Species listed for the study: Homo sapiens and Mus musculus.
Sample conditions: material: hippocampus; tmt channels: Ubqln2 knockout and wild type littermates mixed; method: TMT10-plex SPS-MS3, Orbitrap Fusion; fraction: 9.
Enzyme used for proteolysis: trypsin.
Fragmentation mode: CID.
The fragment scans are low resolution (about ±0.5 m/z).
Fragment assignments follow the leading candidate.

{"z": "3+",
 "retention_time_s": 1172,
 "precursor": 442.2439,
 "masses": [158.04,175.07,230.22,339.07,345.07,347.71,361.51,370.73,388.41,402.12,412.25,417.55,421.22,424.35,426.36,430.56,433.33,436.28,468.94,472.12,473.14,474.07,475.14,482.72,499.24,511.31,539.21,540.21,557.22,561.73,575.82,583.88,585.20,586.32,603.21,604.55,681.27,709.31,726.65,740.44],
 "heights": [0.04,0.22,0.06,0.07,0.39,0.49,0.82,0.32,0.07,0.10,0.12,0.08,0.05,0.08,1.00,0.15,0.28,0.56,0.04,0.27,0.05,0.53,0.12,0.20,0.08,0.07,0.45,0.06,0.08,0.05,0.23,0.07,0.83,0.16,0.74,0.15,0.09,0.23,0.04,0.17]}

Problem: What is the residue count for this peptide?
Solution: A total of 9 residues.

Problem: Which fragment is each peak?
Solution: 175.07 (y1 +R), 474.07 (y4 +IGE), 603.21 (y5 +E), 740.44 (y6 +H), 370.73 (y6^2+), 472.12 (b2 +[TMT6plex]-QN), 585.20 (b3 +L), 361.51 (b4^2+ +H), 426.36 (b5^2+ +E), 482.72 (b6^2+ +I), 511.31 (b7^2+ +G), 575.82 (b8^2+ +E), 158.04 (y1-NH3), 557.22 (a3), 436.28 (p-H2O^3+), 473.14 (b2 M+1), 475.14 (y4 M+1), 586.32 (b3 M+1)

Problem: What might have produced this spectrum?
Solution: [TMT6plex]-QNLHEIGER (prob. 99%)